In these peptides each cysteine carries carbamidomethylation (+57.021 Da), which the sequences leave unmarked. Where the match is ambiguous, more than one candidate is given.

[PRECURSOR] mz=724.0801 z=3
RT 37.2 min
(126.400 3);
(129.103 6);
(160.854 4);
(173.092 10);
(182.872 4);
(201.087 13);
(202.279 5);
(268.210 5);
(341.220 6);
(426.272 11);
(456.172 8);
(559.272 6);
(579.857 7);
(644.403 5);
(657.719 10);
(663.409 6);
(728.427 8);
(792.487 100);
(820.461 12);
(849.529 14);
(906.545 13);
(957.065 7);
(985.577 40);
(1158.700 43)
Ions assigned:
- y3, 341.220
- y7, 820.461
- y10, 1158.700
- y10++, 579.857
- y14++, 792.487
- y16++, 906.545
- y17++, 957.065
- y18++, 985.577
- b2, 201.087
- y1-H2O, 129.103
- b5-H2O, 456.172
- a2, 173.092
- int PTVK, 426.272
Rank 1: AEGTDIPTVKPLKPRPEPPK
Certainty: good
Calculated mass: 2169.2158 Da
Error: +1.3 ppm
Share of listed intensity explained: 80%
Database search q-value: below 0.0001
From protein: Zinc finger C2HC domain-containing protein 1A (ZC2HC1A, Q96GY0)
Taxon: Homo sapiens
Observed mass: 2169.218 Da

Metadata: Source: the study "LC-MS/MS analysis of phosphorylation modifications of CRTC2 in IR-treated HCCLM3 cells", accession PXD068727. The sample material stems from Homo sapiens. Digestion was done with trypsin. Precursors were fragmented using HCD; instrument: Orbitrap Eclipse.